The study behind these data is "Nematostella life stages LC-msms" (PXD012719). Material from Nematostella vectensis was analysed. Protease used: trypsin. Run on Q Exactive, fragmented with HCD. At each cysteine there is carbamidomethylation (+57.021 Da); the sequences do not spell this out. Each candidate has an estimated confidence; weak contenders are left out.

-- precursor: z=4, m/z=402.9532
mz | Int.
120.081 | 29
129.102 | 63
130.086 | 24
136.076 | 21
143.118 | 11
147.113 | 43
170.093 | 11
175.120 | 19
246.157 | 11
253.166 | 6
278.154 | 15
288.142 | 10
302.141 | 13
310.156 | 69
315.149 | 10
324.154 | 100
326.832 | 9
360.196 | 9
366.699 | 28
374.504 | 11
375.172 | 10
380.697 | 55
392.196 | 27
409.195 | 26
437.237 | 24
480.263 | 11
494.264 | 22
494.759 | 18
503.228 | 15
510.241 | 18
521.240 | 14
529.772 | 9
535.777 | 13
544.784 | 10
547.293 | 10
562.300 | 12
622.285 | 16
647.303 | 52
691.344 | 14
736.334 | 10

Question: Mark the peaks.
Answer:
* 147.113 = y1
* 278.154 = y2
* 392.196 = y3
* 521.240 = y4
* 622.285 = y5
* 736.334 = y6
* 409.195 = b3
* 510.241 = b4
* 647.303 = b5
* 324.154 = b5++
* 380.697 = b6++
* 437.237 = b7++
* 494.264 = b8++
* 544.784 = b9++
* 129.102 = y1-H2O
* 130.086 = y1-NH3
* 375.172 = y3-NH3
* 503.228 = y4-H2O
* 315.149 = b5-H2O++
* 535.777 = b9-H2O++

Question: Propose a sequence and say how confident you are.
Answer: RHDTHILNTENMK (0.99)

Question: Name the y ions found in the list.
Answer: y1, y2, y3, y4, y5 and y6.

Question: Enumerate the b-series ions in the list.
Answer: b3, b4, b5, b6, b7, b8 and b9.

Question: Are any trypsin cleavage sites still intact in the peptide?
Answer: 1, after R1.

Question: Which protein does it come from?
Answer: SH3 domain-containing protein (NEMVEDRAFT_v1g246594, A7SPL1), residues 230 to 242.